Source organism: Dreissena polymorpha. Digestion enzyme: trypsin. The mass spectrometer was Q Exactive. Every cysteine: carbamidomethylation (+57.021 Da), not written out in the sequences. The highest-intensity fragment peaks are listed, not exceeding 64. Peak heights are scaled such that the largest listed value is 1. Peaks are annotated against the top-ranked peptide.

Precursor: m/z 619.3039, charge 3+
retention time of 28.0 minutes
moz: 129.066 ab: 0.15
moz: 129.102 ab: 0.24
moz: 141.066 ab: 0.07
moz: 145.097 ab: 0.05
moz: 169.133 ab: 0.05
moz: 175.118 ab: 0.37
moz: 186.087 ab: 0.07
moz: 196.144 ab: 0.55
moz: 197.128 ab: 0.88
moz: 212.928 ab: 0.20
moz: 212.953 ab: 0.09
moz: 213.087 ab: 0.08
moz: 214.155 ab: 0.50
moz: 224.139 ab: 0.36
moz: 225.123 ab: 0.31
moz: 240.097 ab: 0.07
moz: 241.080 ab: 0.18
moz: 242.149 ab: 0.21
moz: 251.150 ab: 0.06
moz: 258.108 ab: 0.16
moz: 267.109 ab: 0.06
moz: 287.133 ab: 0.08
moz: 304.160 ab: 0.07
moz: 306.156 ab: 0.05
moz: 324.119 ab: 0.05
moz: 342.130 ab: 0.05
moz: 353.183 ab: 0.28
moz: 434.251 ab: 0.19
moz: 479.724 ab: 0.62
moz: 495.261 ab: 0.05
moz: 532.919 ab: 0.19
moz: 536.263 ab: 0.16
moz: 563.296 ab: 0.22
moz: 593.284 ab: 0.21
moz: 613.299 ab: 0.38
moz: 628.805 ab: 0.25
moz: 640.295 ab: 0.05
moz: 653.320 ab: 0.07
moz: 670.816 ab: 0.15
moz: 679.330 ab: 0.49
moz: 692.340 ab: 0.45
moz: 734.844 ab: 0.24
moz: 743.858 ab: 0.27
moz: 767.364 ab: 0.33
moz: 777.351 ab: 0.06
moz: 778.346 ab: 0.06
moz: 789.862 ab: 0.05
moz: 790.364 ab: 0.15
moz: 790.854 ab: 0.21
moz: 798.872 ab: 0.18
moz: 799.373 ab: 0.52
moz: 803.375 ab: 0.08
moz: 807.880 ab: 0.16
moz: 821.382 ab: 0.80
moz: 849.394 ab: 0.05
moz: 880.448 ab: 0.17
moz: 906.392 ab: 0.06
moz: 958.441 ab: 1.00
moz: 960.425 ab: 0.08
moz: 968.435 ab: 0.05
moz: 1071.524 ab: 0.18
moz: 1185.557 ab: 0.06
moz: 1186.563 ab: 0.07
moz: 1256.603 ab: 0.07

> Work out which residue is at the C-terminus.
It is arginine (R).

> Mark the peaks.
y1 +R = 175.118, y2 +M = 306.156, y3 +K = 434.251, y4 +E = 563.296, y5 +E = 692.340, y6 +E = 821.382, y7 +H = 958.441, y7²⁺ = 479.724, y8 +L = 1071.524, y8²⁺ = 536.263, y9 +N = 1185.557, y9²⁺ = 593.284, y10 +A = 1256.603, y10²⁺ = 628.805, y11²⁺ +T = 679.330, y12²⁺ +E = 743.858, y13²⁺ +Q = 807.880, b2 +QL = 242.149, y6-H2O = 803.375, y11-NH3²⁺ = 670.816, y12-H2O²⁺ = 734.844, y13-H2O²⁺ = 798.872, y13-NH3²⁺ = 799.373, b2-H2O = 224.139, b2-NH3 = 225.123, b3-NH3 = 353.183, b6-H2O = 653.320, b7-H2O = 767.364, b8-H2O = 880.448, a2 = 214.155, prec-H2O³⁺ = 613.299, internal-AN = 186.087, internal-QE-H2O = 240.097, internal-LH = 251.150, internal-QE = 258.108, internal-HE = 267.109, internal-TAN = 287.133, y9 iso1 = 1186.563

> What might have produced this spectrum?
1. QLQETANLHEEEKMR (near certain)

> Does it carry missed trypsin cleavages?
1, on the C-terminal side of K13.

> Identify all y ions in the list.
y1, y2, y3, y4, y5, y6, y7, y8, y9, y10, y11, y12 and y13.

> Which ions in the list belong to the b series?
b2.